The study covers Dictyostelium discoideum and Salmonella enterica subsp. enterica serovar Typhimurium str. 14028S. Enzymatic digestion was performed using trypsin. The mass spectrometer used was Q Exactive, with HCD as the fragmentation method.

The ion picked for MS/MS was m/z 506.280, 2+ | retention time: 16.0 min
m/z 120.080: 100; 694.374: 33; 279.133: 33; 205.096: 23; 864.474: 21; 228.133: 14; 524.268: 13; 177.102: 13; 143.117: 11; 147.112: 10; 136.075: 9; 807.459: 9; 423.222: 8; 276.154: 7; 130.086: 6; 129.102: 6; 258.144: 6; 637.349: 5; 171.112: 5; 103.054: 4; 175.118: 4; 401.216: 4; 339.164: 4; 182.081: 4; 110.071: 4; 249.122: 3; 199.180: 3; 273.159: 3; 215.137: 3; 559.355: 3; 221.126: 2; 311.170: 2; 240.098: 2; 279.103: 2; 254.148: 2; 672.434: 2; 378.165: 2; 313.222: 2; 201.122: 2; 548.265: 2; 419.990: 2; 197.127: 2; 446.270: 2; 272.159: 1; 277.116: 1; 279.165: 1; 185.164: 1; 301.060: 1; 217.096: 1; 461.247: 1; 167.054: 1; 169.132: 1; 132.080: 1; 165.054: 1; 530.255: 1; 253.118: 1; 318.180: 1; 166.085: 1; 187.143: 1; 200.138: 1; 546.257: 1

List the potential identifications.
  FGLGLTFQ[Deamidated]K: 0.99

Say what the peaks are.
120.080: imm. F | 694.374: y6 | 205.096: b2 | 864.474: y8 | 228.133: int. GLG | 524.268: y4 | 177.102: a2 | 143.117: int. GL-CO | 147.112: y1 | 807.459: y7 | 423.222: y3 | 276.154: y2 | 130.086: y1-NH3 | 129.102: y1-H2O | 258.144: y2-H2O | 637.349: y5 | 171.112: int. GL | 249.122: int. TF | 215.137: int. LT | 221.126: int. TF-CO | 254.148: int. GLT-H2O | 378.165: int. TFQ[Deamidated] | 197.127: int. LT-H2O | 272.159: int. GLT | 277.116: int. FQ[Deamidated] | 318.180: b3 | 187.143: int. LT-CO